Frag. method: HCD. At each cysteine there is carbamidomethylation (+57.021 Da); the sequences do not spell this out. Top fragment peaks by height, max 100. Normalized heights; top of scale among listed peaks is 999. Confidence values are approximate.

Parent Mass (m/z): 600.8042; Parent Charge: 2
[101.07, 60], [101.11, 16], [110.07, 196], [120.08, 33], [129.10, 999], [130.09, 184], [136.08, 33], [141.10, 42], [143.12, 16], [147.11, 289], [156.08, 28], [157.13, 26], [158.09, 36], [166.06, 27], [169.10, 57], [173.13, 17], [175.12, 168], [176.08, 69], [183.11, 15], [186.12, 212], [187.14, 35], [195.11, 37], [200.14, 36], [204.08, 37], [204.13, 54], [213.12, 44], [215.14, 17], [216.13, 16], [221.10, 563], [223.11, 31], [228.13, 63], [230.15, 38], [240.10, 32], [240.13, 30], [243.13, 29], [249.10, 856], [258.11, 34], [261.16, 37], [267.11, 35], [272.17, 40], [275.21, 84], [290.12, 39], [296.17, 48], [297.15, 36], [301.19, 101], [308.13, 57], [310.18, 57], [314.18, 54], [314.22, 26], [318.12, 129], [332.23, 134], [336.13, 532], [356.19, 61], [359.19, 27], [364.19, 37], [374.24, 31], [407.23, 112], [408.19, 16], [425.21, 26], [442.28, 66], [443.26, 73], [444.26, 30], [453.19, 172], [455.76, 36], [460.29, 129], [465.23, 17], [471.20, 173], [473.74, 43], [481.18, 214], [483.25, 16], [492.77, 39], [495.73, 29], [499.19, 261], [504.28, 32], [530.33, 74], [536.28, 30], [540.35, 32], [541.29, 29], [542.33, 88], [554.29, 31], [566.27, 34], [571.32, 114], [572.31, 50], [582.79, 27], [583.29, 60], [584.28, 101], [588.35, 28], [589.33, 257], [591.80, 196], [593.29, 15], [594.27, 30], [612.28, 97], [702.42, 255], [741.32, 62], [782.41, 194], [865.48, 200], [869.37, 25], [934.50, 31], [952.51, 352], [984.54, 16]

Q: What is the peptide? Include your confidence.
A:
#1 (pyro)-QHSYIEQGKK (confidence 99%)

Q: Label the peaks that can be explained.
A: imm(Q) at 101.07 | imm(K) at 101.11 | imm(H) at 110.07 | y1-H2O+ at 129.10 | y1-NH3+ at 130.09 | imm(Y) at 136.08 | y1+ at 147.11 | internal GK at 186.12 | internal IE-CO at 215.14 | a2+ at 221.10 | internal EQ-H2O at 240.10 | internal IE at 243.13 | b2+ at 249.10 | internal EQ at 258.11 | y2+ at 275.21 | a3+ at 308.13 | internal QGK at 314.18 | y3-H2O+ at 314.22 | b3-H2O+ at 318.12 | y3+ at 332.23 | b3+ at 336.13 | internal SYI at 364.19 | y4-H2O+ at 442.28 | y4-NH3+ at 443.26 | y4+ at 460.29 | a4+ at 471.20 | b4-H2O+ at 481.18 | b4+ at 499.19 | y9-H2O++ at 536.28 | y5-H2O+ at 571.32 | y5+ at 589.33 | precursor-H2O++ at 591.80 | b5-H2O+ at 594.27 | b5+ at 612.28 | y6+ at 702.42 | b6+ at 741.32 | y7+ at 865.48 | y8-H2O+ at 934.50 | y8+ at 952.51

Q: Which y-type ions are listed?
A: y1, y2, y3, y4, y5, y6, y7 and y8.